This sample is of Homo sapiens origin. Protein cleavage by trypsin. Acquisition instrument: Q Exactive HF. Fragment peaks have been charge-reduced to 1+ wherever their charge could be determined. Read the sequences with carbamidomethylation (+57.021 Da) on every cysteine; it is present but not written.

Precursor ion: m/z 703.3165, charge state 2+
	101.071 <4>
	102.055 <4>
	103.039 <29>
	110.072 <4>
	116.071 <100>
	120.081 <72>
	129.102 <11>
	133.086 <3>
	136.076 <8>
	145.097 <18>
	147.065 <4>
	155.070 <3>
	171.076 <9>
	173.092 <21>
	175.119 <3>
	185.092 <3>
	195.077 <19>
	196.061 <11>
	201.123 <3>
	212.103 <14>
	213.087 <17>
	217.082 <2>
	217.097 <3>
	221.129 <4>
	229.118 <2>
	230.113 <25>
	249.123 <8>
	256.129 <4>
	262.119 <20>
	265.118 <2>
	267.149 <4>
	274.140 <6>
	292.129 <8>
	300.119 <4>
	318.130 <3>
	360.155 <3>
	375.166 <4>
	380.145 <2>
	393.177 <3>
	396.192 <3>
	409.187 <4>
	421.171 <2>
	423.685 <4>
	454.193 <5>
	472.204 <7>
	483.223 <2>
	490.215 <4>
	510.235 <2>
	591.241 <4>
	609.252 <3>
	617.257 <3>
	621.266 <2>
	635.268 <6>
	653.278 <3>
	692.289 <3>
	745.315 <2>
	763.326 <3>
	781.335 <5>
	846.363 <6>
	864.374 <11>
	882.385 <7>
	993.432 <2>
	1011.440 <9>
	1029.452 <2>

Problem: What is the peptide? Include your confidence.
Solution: TATSEYQTFFNP
Assignment confidence: 99%

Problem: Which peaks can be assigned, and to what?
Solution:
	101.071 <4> [immonium Q]
	102.055 <4> [immonium E]
	103.039 <29> [n/a]
	110.072 <4> [n/a]
	116.071 <100> [y1]
	120.081 <72> [immonium F]
	129.102 <11> [n/a]
	133.086 <3> [n/a]
	136.076 <8> [immonium Y]
	145.097 <18> [a2]
	147.065 <4> [n/a]
	155.070 <3> [n/a]
	171.076 <9> [n/a]
	173.092 <21> [b2]
	175.119 <3> [n/a]
	185.092 <3> [n/a]
	195.077 <19> [n/a]
	196.061 <11> [n/a]
	201.123 <3> [n/a]
	212.103 <14> [y2-18]
	213.087 <17> [y2-17]
	217.082 <2> [SE internal]
	217.097 <3> [n/a]
	221.129 <4> [TF-28 internal]
	229.118 <2> [n/a]
	230.113 <25> [y2]
	249.123 <8> [TF internal]
	256.129 <4> [b3-18]
	262.119 <20> [FN internal]
	265.118 <2> [n/a]
	267.149 <4> [n/a]
	274.140 <6> [b3]
	292.129 <8> [YQ internal]
	300.119 <4> [TSE-18 internal]
	318.130 <3> [TSE internal]
	360.155 <3> [y3-17]
	375.166 <4> [YQT-18 internal]
	380.145 <2> [SEY internal]
	393.177 <3> [YQT internal]
	396.192 <3> [TFF internal]
	409.187 <4> [FFN internal]
	421.171 <2> [EYQ internal]
	423.685 <4> [n/a]
	454.193 <5> [n/a]
	472.204 <7> [b5-18]
	483.223 <2> [n/a]
	490.215 <4> [b5]
	510.235 <2> [TFFN internal]
	591.241 <4> [n/a]
	609.252 <3> [n/a]
	617.257 <3> [n/a]
	621.266 <2> [n/a]
	635.268 <6> [b6-18]
	653.278 <3> [b6]
	692.289 <3> [n/a]
	745.315 <2> [n/a]
	763.326 <3> [b7-18]
	781.335 <5> [b7]
	846.363 <6> [n/a]
	864.374 <11> [b8-18]
	882.385 <7> [b8]
	993.432 <2> [n/a]
	1011.440 <9> [b9-18]
	1029.452 <2> [b9]

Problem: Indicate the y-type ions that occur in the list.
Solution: y1 and y2.

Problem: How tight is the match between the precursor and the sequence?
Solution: Calculated m/z 703.3172 implies an error of -0.9 ppm.